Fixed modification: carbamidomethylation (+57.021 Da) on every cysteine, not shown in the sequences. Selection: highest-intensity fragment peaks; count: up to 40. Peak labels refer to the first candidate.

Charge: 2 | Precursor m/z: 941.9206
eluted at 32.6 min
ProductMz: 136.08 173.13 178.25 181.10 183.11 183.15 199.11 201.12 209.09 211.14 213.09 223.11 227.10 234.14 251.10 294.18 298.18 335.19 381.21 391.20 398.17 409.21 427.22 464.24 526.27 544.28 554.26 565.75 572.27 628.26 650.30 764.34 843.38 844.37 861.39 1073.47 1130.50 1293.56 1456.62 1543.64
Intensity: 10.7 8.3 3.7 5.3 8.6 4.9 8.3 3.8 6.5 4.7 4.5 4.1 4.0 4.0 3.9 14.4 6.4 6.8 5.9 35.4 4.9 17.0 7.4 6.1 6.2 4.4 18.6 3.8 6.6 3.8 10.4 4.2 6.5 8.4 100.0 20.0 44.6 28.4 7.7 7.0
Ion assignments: y2 +SK 234.14 | y3 +T 335.19 | y4 +E 464.24 | y6 +GE 650.30 | y7 +N 764.34 | y8 +P 861.39 | y10 +PD 1073.47 | y11 +G 1130.50 | y11++ 565.75 | y12 +Y 1293.56 | y13 +Y 1456.62 | y14 +S 1543.64 | b2 +EP 227.10 | b4 +LS 427.22 | y8-H2O 843.38 | y8-NH3 844.37 | b2-H2O 209.09 | b4-H2O 409.21 | b5-H2O 572.27 | a2 199.11 | internal-LS-CO 173.13 | internal-LS-H2O 183.11 | internal-PL-CO 183.15 | internal-LS 201.12 | internal-PL 211.14 | internal-PD 213.09 | internal-SY-CO 223.11 | internal-SY 251.10 | internal-PLS 298.18 | internal-PNGE 398.17 | internal-PNGEET 628.26 | imm(Y) 136.08
Likeliest peptide: EPLSYYGPDPNGEETSK (99%)
Modified residues: none
Formula: C82H119N19O32
Precursor error: -0.1 ppm
Bond coverage: 12 of 16
Precursor neutral mass: 1881.827 Da
Order not shown by the fragments: E1-P2, P8-D9, G12-E13, S16-K17

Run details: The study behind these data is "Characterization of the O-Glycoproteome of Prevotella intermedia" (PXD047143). The sample originates from Prevotella intermedia ATCC 25611 = DSM 20706. Sample conditions: strain: ATCC 25611. Proteolysis was carried out with trypsin. Instrument = Orbitrap Fusion Lumos.